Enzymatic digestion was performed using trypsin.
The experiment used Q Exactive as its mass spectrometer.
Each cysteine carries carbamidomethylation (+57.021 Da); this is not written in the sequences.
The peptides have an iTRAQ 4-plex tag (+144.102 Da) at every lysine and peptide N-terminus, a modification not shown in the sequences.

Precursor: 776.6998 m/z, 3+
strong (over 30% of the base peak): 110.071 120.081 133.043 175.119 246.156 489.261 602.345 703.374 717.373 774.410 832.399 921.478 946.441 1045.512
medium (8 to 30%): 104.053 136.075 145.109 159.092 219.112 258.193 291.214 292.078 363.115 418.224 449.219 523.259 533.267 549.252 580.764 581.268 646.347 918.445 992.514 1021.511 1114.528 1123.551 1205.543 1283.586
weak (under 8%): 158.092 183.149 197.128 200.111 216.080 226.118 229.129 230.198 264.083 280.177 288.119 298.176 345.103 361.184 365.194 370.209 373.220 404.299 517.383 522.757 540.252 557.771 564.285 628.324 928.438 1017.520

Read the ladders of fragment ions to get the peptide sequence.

Charge 3+ and m/z 776.6998 put the neutral mass of the precursor at 2327.078 Da.

y ladder, starting at 19.018 for water plus a proton, read from the C-terminus:
y1 175.119: +156.101 = R
y2 246.156: +71.037 = A
y3 361.184: +115.028 = D
y5 533.267: +172.083 = a mass that would fit A + T
y6 646.347: +113.080 = L/I
y7 703.374: +57.027 = G
y8 774.410: +71.036 = A
y9 921.478: +147.068 = F
y10 992.514: +71.036 = A
y11 1123.551: +131.037 = M
y12 1283.586: +160.035 = C(+57.02)
MH+ - last y ion: 1044.50 = a stretch of undetermined residues

b series, read from the N-terminus, starting from a proton (1.007):
b1 258.193: +257.186 = L/I with the terminal +144.10
b2 418.224: +160.031 = C(+57.02)
b3 489.261: +71.037 = A
b4 602.345: +113.084 = L/I
b5 717.373: +115.028 = D
b6 832.399: +115.026 = D
b7 946.441: +114.042 = N
b8 1045.512: +99.071 = V
b9 1205.543: +160.031 = C(+57.02)

Partial sequence: LCALDDNVCMAFAGL<172.083>DAR. Each L may be isoleucine.

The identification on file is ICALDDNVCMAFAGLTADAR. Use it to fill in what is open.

- TA: calculated 172.085, observed 172.083
Calculated mass 2327.083 Da; observed 2327.078 Da.

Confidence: 99%
Interpreted peaks: M immonium at 104.053, F immonium at 120.081, C(cam) immonium at 133.043, intact tag at 145.109, y1-NH3 at 158.092, y1 at 175.119, int AF at 219.112, y2-NH3 at 229.129, a1 at 230.198, y2 at 246.156, b1 at 258.193, int CM-CO at 264.083, int TAD at 288.119, int CM at 292.078, int DDN at 345.103, y3 at 361.184, int CMA at 363.115, b2 at 418.224, b3 at 489.261, y5 at 533.267, b4 at 602.345, y6 at 646.347, y7 at 703.374, b5 at 717.373, y8 at 774.410, b6 at 832.399, a7 at 918.445, y9 at 921.478, b7-H2O at 928.438, b7 at 946.441, y10 at 992.514, a8 at 1017.520, b8 at 1045.512, y11 at 1123.551, b9 at 1205.543, y12 at 1283.586